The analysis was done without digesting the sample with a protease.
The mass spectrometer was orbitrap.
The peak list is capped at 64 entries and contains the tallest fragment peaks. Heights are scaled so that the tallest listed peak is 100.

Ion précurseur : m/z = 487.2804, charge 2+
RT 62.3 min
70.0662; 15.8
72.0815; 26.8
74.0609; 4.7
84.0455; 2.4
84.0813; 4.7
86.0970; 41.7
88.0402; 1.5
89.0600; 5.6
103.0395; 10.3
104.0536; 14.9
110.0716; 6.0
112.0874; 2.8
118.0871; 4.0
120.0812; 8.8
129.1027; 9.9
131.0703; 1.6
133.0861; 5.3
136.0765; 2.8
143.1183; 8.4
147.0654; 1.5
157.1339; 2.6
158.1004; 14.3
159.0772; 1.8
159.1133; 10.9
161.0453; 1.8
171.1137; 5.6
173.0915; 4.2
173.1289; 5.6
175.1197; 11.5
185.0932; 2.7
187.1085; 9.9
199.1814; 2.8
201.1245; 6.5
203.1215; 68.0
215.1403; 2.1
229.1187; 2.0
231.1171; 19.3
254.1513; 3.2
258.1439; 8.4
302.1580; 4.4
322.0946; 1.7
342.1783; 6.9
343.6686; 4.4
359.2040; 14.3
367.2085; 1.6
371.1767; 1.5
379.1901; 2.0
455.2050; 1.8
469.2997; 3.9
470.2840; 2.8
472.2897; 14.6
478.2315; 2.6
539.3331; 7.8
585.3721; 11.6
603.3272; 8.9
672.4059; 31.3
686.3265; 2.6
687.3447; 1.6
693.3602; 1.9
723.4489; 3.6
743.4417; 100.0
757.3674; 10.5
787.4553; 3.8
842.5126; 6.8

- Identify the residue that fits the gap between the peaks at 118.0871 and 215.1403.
  Peak-to-peak difference 97.0532; matches proline (P), residue mass 97.0528.

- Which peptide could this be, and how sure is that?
  MVASTRLPV
Probability: 95%

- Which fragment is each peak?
  118.0871  y1+
215.1403  y2+
585.3721  y5+
672.4059  y6+
743.4417  y7+
842.5126  y8+
231.1171  b2+
302.1580  b3+
371.1767  b4-H2O+
203.1215  a2+
143.1183  int(VA-CO)
159.0772  int(AS)
171.1137  int(VA)
258.1439  int(VAS)
70.0662  immonium P
72.0815  immonium V
74.0609  immonium T
86.0970  immonium L/I
104.0536  immonium M
112.0874  immonium R-NH3

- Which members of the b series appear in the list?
  b2 and b3.

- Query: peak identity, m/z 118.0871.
  m/z: 118.0871 | Ion: y1+ | Description: the last residue (V), charge 1+